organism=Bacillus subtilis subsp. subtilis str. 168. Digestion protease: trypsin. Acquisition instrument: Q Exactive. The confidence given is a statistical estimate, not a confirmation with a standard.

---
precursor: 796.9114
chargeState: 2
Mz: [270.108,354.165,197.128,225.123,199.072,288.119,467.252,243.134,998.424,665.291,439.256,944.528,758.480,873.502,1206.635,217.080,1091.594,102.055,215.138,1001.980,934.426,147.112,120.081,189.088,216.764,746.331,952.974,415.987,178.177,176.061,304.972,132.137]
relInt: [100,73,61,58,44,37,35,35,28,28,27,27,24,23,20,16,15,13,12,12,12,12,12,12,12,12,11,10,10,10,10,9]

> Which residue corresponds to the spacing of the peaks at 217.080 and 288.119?
The residue mass of alanine (A) is 71.037, which matches the gap of 71.039.

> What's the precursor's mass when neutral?
(m/z − 1.00728) × 2 = 1591.808 Da.

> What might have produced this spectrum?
{"DTAVDFAN[+0.9840]GLGLGLTK": "98%"}

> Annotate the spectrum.
147.112 (y1); 758.480 (y8); 873.502 (y9); 944.528 (y10); 1091.594 (y11); 1206.635 (y12); 217.080 (b2); 288.119 (b3); 199.072 (b2-H2O); 270.108 (b3-H2O); 189.088 (a2); 197.128 (internal LT-H2O); 215.138 (internal LT); 120.081 (imm. F)

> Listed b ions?
b2 and b3.

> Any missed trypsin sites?
Zero.